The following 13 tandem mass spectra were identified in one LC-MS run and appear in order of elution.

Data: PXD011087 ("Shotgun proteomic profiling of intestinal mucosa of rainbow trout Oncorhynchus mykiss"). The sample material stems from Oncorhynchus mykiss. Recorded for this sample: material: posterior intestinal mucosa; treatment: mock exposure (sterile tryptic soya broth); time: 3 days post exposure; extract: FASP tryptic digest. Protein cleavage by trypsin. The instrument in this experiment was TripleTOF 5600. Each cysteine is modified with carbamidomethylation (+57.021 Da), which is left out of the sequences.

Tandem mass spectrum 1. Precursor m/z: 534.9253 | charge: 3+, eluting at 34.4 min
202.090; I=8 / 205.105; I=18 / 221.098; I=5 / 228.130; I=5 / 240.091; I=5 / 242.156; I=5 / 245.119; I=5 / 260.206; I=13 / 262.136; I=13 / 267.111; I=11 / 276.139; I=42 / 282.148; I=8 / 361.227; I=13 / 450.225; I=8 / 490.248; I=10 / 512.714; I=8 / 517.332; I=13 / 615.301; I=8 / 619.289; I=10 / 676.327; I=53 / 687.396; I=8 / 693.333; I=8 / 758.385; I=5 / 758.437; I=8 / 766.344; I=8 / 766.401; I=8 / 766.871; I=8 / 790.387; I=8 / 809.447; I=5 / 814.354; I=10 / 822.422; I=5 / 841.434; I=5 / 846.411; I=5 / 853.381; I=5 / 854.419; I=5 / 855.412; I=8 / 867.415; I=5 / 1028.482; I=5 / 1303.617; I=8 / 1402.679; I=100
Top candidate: AEVERDNLGEDLDK (0.99)
Modified residues: none
Bond coverage: 7 of 13
Fragment annotation: 262.136 y2, 490.248 y4, 619.289 y5, 676.327 y6, 1303.617 y11, 1402.679 y12, 814.354 b7, 693.333 y12-NH3++, 282.148 b3-H2O

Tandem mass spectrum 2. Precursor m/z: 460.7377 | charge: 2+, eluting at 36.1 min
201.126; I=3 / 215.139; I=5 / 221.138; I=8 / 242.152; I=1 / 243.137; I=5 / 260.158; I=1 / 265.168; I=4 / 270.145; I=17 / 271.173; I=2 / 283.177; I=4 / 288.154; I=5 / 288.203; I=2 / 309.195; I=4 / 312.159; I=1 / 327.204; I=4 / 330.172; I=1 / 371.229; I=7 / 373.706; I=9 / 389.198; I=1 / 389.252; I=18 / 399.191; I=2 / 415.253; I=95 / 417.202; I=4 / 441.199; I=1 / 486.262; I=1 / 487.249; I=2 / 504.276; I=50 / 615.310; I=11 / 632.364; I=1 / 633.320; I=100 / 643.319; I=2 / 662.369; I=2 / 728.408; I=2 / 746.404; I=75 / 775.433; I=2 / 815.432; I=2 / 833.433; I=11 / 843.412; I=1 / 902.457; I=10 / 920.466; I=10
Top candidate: SSLEDTLR (0.99)
Modified residues: none
Bond coverage: 6 of 7
Taxon: Oncorhynchus mykiss
Fragment annotation: 288.203 y2, 389.252 y3, 504.276 y4, 633.320 y5, 746.404 y6, 373.706 y6++, 833.433 y7, 288.154 b3, 417.202 b4, 271.173 y2-NH3, 486.262 y4-H2O, 487.249 y4-NH3, 615.310 y5-H2O, 815.432 y7-H2O, 270.145 b3-H2O, 399.191 b4-H2O, 260.158 a3, 920.466 precursor, 215.139 int(TL)

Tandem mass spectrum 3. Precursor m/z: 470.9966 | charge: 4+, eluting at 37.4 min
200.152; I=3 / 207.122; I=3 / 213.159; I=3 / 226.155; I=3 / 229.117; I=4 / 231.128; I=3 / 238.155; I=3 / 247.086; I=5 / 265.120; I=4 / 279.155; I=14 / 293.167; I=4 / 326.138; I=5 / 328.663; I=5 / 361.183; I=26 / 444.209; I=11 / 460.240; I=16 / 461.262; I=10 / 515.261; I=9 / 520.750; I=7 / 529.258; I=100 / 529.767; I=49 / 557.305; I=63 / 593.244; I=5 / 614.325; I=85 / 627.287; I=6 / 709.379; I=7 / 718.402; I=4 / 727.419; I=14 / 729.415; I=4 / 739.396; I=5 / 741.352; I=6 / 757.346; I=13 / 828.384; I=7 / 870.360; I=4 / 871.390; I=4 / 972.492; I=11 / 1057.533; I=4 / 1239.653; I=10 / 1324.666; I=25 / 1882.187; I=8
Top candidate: RGNRGDSGSLGPLGPVGER (0.90)
Modified residues: none
Bond coverage: 7 of 18
Fragment annotation: 361.183 y3, 557.305 y5, 279.155 y5++, 614.325 y6, 727.419 y7, 328.663 b6++, 444.209 b9++, 1057.533 b11, 529.258 b11++, 1324.666 b14, 520.750 b11-NH3++

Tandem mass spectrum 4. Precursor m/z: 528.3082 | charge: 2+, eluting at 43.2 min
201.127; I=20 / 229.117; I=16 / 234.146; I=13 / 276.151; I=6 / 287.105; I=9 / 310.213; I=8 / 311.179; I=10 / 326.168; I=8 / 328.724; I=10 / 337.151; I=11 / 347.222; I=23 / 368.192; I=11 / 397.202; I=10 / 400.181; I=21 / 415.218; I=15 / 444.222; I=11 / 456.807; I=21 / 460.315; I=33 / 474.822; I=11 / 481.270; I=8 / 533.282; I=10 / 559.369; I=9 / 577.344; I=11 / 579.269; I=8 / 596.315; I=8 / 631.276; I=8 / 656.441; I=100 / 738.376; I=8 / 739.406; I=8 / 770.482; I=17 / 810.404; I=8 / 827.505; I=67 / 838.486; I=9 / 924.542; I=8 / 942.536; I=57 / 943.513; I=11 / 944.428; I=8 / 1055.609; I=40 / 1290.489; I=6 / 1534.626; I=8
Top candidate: LDGNPVLLSK (0.99)
Modified residues: none
Bond coverage: 7 of 9
Fragment annotation: 234.146 y2, 347.222 y3, 460.315 y4, 656.441 y6, 328.724 y6++, 770.482 y7, 827.505 y8, 942.536 y9, 229.117 b2, 400.181 b4, 596.315 b6, 579.269 b6-NH3, 201.127 a2, 1055.609 precursor, 310.213 int(PVL), 368.192 int(GNPV)

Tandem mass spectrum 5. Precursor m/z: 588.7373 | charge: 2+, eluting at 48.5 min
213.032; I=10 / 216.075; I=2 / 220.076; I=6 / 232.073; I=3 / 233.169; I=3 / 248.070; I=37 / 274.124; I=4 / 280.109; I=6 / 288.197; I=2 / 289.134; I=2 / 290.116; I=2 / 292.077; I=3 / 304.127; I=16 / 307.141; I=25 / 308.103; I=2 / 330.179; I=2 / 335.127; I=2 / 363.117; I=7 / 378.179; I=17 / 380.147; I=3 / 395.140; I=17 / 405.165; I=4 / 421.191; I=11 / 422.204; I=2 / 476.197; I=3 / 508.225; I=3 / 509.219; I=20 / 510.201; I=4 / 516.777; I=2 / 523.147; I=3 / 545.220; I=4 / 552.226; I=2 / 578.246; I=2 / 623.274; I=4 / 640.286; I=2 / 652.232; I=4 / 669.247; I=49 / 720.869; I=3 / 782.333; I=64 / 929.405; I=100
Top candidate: SCFLCMACK (0.99)
Modified residues: only the fixed ones
Bond coverage: 7 of 8
Taxon: Oncorhynchus mykiss
Fragment annotation: 307.141 y2, 378.179 y3, 509.219 y4, 669.247 y5, 335.127 y5++, 782.333 y6, 929.405 y7, 545.220 y8++, 248.070 b2, 395.140 b3, 508.225 b4, 289.134 y2-H2O, 290.116 y2-NH3, 652.232 y5-NH3, 220.076 a2, 232.073 int(AC), 280.109 int(CF-CO), 292.077 int(CM), 308.103 int(CF), 363.117 int(CMA), 421.191 int(CFL), 476.197 int(LCMA), 523.147 int(CMAC), 552.226 int(FLCM)

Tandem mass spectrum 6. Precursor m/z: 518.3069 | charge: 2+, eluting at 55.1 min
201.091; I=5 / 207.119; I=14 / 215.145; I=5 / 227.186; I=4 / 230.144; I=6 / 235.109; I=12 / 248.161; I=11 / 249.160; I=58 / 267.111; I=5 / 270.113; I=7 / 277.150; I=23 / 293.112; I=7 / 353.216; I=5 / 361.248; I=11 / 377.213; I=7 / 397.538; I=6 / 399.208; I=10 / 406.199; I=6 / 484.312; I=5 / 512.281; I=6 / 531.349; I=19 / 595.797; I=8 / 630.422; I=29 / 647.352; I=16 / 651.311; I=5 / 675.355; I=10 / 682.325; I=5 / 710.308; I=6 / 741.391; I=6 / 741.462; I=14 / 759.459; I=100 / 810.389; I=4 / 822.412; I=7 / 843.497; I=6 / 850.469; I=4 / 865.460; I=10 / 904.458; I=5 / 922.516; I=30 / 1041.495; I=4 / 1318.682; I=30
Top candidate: LYEVGLLTK (0.99)
Modified residues: none
Bond coverage: 6 of 8
Fragment annotation: 248.161 y2, 361.248 y3, 531.349 y5, 630.422 y6, 759.459 y7, 922.516 y8, 277.150 b2, 406.199 b3, 741.462 y7-H2O, 249.160 a2, 293.112 int(YE)

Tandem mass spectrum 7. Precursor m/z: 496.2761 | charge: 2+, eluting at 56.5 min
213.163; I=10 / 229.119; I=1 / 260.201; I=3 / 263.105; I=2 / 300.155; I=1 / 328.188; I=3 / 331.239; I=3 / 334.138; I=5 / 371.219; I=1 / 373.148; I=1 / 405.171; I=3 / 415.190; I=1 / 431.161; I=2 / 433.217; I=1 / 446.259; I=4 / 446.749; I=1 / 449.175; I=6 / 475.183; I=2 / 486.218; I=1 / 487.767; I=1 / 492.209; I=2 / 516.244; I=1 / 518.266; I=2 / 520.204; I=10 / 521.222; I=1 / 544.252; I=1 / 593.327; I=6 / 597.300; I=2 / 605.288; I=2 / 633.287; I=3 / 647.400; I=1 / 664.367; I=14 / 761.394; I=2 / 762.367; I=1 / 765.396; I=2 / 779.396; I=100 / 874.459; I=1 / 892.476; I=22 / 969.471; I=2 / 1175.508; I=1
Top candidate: VLDAFDAIK (0.99)
Modified residues: none
Bond coverage: 7 of 8
Fragment annotation: 260.201 y2, 331.239 y3, 446.259 y4, 593.327 y5, 664.367 y6, 779.396 y7, 892.476 y8, 446.749 y8++, 213.163 b2, 328.188 b3, 761.394 y7-H2O, 762.367 y7-NH3, 874.459 y8-H2O, 487.767 precursor-NH3++, 229.119 int(LD), 263.105 int(FD), 300.155 int(LDA), 334.138 int(DAF)

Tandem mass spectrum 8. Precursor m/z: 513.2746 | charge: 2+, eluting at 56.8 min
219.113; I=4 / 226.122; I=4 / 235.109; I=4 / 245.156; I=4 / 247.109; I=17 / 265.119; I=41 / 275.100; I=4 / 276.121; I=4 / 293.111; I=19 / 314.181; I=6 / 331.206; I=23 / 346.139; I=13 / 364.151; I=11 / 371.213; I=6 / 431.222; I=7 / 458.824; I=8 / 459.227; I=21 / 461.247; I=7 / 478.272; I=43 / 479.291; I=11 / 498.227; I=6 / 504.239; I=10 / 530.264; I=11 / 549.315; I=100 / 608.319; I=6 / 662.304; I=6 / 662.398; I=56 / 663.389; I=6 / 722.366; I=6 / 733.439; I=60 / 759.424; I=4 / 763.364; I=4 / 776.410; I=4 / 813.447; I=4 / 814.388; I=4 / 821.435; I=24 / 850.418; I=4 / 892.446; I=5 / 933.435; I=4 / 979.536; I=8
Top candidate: EYALAFGVR (0.99)
Modified residues: none
Bond coverage: 5 of 8
Taxon: Oncorhynchus mykiss
Fragment annotation: 331.206 y3, 478.272 y4, 549.315 y5, 662.398 y6, 733.439 y7, 293.111 b2, 364.151 b3, 314.181 y3-NH3, 461.247 y4-NH3, 275.100 b2-H2O, 346.139 b3-H2O, 459.227 b4-H2O, 530.264 b5-H2O, 265.119 a2, 219.113 int(AF), 235.109 int(YA)

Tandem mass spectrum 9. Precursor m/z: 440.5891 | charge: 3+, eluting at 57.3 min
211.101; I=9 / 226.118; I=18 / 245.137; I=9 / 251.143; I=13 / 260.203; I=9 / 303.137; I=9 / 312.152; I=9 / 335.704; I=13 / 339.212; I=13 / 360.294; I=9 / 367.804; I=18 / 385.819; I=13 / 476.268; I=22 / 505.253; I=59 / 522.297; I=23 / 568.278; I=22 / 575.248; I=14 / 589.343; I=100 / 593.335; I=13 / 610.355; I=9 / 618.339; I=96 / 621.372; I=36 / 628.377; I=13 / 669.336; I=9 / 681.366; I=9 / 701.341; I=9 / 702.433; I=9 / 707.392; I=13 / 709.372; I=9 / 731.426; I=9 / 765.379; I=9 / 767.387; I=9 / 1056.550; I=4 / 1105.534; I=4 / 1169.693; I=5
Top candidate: IHPQIIISGWR (0.90)
Modified residues: none
Bond coverage: 4 of 10
Fragment annotation: 505.253 y4, 618.339 y5, 731.426 y6, 476.268 b4, 589.343 b5, 702.433 b6, 226.118 int(PQ)

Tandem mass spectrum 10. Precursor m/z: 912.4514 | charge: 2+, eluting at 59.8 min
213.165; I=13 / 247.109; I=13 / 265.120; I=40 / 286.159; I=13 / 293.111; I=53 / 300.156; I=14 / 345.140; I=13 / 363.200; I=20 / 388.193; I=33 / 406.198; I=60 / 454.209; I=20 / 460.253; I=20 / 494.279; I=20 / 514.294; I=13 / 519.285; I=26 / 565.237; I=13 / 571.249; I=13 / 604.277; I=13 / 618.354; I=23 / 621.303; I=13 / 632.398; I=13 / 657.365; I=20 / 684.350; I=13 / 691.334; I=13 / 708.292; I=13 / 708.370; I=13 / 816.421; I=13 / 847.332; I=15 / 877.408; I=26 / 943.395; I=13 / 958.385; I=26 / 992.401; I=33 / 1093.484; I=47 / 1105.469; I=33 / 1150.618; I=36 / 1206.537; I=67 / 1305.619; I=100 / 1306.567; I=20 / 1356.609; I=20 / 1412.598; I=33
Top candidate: EYLIVITDGESEDNVK (0.90)
Modified residues: none
Bond coverage: 7 of 15
Fragment annotation: 691.334 y6, 992.401 y9, 1093.484 y10, 1206.537 y11, 1305.619 y12, 293.111 b2, 406.198 b3, 519.285 b4, 618.354 b5, 388.193 b3-H2O, 265.120 a2

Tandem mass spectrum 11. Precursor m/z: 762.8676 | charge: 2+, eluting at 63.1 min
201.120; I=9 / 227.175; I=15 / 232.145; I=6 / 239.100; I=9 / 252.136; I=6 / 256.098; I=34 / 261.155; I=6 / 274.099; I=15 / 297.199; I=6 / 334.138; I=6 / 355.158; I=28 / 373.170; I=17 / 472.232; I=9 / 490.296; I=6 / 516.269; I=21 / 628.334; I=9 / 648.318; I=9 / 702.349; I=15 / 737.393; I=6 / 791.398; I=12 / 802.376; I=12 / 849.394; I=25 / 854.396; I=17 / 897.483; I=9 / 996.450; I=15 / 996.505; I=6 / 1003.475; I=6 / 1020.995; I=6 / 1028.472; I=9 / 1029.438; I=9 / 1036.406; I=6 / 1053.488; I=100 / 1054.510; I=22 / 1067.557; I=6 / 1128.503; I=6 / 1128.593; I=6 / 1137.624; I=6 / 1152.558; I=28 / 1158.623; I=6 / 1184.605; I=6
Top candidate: DASVVGFFADGGSPAK (0.90)
Modified residues: none
Bond coverage: 7 of 15
Fragment annotation: 516.269 y6, 702.349 y8, 849.394 y9, 996.450 y10, 1053.488 y11, 1152.558 y12, 274.099 b3, 373.170 b4, 472.232 b5, 201.120 y2-NH3, 256.098 b3-H2O, 355.158 b4-H2O, 334.138 int(FAD)

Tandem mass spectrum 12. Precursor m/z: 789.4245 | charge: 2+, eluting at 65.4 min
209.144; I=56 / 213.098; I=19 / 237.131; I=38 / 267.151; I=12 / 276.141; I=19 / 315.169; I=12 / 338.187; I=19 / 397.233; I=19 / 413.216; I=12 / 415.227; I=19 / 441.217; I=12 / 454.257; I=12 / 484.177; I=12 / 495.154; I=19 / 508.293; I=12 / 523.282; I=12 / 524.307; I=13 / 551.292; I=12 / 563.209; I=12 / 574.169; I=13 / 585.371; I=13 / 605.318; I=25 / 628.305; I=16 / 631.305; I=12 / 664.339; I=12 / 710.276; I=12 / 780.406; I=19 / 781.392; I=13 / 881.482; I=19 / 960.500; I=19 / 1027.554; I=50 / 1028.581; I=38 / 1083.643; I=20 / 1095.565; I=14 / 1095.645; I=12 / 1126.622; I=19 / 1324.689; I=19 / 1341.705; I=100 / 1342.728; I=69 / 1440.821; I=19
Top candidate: HVTNVFTTIGGLYR (0.90)
Modified residues: none
Bond coverage: 5 of 13
Fragment annotation: 508.293 y4, 1027.554 y9, 1126.622 y10, 1341.705 y12, 237.131 b2, 338.187 b3, 551.292 b5, 1324.689 y12-NH3, 781.392 b7-H2O, 780.406 precursor-H2O++

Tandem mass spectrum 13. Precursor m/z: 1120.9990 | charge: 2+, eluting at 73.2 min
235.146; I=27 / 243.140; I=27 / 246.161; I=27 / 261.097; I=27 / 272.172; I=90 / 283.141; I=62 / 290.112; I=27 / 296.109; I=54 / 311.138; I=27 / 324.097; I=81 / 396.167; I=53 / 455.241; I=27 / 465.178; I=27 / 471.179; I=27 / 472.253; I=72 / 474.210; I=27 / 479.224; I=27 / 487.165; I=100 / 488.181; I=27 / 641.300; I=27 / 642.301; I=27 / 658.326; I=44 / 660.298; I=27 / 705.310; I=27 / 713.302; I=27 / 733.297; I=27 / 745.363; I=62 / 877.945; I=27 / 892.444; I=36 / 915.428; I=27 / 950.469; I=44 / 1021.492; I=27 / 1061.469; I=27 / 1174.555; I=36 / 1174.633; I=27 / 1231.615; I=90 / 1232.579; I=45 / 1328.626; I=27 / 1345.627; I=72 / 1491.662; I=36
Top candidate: YCYFVYNGPQGFSWPEAR (0.99)
Modified residues: only the fixed ones
Bond coverage: 10 of 17
Taxon: Oncorhynchus mykiss
Fragment annotation: 246.161 y2, 472.253 y4, 658.326 y5, 745.363 y6, 892.444 y7, 1174.555 y10, 1345.627 y12, 324.097 b2, 487.165 b3, 733.297 b5, 641.300 y5-NH3, 1328.626 y12-NH3, 1491.662 y13-NH3, 296.109 a2, 705.310 a5, 283.141 int(GPQ), 311.138 int(YF)